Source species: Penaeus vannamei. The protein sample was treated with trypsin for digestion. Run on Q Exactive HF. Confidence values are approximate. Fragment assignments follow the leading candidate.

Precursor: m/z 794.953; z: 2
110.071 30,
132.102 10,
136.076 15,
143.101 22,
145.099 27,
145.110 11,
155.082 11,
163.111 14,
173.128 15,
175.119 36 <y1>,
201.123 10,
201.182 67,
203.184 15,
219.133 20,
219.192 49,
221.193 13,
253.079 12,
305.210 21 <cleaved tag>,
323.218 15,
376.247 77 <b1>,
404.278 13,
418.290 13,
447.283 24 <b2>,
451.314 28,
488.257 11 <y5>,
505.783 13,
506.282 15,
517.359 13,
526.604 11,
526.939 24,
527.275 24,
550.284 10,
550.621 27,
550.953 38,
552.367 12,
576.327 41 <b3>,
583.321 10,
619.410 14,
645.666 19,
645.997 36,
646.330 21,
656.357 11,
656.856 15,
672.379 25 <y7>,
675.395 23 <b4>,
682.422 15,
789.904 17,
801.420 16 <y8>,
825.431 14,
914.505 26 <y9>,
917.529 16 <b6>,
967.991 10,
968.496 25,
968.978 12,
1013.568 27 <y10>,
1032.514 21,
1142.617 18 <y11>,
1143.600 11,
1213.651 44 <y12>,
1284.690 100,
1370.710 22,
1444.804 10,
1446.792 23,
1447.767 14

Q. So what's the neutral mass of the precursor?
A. Neutral mass: 1587.891 Da; formula: (m/z − 1.00728) × 2.

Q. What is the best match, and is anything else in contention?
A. [iTRAQ8plex]-AAEVLELAGNAAR, 0.99

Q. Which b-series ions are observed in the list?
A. b1, b2, b3, b4 and b6.

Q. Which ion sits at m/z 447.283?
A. That's b2 at m/z 447.283, in other words the first 2 residues (AA), charge 1+.

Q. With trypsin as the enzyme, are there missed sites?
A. No missed cleavages.